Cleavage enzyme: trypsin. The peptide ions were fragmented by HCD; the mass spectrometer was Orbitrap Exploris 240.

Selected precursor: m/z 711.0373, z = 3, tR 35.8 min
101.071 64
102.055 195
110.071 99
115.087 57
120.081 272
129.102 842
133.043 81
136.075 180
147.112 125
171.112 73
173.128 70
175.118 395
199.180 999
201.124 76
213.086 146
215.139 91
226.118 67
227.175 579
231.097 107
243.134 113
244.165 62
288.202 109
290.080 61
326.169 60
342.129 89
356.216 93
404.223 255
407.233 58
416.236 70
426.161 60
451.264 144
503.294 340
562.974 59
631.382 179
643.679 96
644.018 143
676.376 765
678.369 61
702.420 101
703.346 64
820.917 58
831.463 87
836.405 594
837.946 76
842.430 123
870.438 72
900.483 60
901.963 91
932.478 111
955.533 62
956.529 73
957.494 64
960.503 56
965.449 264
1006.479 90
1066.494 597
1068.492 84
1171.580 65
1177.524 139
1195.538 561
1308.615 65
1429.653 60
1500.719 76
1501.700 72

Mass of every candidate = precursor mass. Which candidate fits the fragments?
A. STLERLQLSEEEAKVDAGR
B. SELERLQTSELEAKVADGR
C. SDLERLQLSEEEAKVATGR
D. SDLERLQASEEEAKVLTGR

C, SDLERLQLSEEEAKVATGR.

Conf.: 99%
Peak labels: 175.118 [y1]; 503.294 [y5]; 404.223 [y4]; 102.055 [imm E]; 631.382 [y6]; 644.018 [y17 3+ M+1]; 842.430 [b7]; 702.420 [y7]; 643.679 [y17 3+]; 831.463 [y8]; 1500.719 [b13]; 956.529 [b8 M+1]; 416.236 [y8 2+]; 1171.580 [b10]; 101.071 [imm Q]; 955.533 [b8]; 1429.653 [b12]; 407.233 [y8-H2O 2+]; 960.503 [y9]